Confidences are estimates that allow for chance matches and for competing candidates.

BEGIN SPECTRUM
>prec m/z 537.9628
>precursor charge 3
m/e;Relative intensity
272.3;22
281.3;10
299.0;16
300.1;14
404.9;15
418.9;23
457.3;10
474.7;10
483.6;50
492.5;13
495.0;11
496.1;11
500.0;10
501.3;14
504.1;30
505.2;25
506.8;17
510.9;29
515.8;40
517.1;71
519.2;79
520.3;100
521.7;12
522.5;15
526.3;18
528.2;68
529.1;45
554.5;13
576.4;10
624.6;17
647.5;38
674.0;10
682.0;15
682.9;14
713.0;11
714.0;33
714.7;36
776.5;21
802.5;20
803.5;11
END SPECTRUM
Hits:
  (cam)-KPM(ox)VLGHEAAGTVTK (75%)
  K(cam)PM(ox)VLGHEAAGTVTK (5%)
Source protein: Sorbitol dehydrogenase (Sord, Q64442) | Measured neutral mass: 1610.867 Da
Peak assignments for the leading candidate: 519.2 b9(2+), 483.6 b8(2+), 647.5 y7, 714.0 y14(2+), 418.9 b7(2+), 776.5 y8, 554.5 b10(2+), 674.0 b13-H2O(2+), 457.3 y9(2+), 576.4 y6

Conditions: Taxon: Mus musculus. Recorded for this sample: run type: fraction series; material: bone marrow-derived macrophage conditioned medium; medium: serum-free medium; time: 24 hours culture; extract: SDS-PAGE gel slices, in-gel trypsin digest. Digestion enzyme: trypsin. Measurements were performed with LTQ Orbitrap as the instrument. Fragment tolerance: 0.5 m/z.